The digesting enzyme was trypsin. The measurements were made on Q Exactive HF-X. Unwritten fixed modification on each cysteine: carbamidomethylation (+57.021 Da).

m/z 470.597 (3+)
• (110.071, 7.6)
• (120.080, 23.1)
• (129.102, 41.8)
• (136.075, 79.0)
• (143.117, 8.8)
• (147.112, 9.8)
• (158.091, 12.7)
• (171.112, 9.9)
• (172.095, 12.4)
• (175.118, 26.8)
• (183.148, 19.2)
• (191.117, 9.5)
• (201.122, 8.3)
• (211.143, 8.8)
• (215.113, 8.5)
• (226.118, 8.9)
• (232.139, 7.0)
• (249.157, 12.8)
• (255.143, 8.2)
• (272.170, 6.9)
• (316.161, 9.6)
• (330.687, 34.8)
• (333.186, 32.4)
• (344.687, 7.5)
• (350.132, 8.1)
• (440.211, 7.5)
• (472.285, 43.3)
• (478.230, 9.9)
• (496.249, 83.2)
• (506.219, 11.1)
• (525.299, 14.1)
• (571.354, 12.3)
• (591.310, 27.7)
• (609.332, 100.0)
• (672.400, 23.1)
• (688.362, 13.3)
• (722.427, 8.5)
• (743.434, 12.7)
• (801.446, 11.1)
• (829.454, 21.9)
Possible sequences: {"LKDAYPILYTGR": 0.98}
Mods: none
Chemical formula: C66H104N16O18
Monoisotopic mass: 1408.7715 Da
Explained intensity: 57%
Bonds covered: 7 of 11
Order not fixed by the main ion series: L1-Y5
Fragment annotation: 609.332 = y5, 496.249 = y4, 136.075 = immonium Y, 333.186 = y3, 591.310 = b5, 175.118 = y1, 183.148 = internal PI-CO, 688.362 = b6, 158.091 = y1-NH3, 801.446 = b7, 478.230 = internal KDAY, 316.161 = y3-NH3, 211.143 = internal PI, 215.113 = y2-NH3, 350.132 = internal DAY, 344.687 = b6^2, 232.139 = y2